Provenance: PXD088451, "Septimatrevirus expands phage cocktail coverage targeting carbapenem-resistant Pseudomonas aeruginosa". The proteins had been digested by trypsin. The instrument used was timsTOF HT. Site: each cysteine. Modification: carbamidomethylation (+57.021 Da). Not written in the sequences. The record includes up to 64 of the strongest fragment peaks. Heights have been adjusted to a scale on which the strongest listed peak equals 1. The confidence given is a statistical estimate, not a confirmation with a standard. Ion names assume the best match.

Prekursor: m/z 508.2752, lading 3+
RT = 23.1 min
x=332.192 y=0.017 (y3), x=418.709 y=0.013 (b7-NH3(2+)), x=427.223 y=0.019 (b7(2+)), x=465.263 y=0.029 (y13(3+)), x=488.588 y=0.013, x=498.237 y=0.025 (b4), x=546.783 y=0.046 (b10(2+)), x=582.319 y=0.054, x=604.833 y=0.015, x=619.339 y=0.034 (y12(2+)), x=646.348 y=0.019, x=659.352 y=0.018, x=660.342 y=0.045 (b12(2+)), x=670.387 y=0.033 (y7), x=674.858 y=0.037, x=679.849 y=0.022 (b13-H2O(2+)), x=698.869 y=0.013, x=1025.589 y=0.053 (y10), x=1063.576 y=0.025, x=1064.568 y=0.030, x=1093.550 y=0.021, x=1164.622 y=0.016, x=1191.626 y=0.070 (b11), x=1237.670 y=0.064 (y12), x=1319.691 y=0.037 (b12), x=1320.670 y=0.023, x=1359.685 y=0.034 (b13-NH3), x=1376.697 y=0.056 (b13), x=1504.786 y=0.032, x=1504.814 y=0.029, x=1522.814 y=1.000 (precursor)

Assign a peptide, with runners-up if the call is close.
{"ERPDAQRPAAVQGK": "99%"}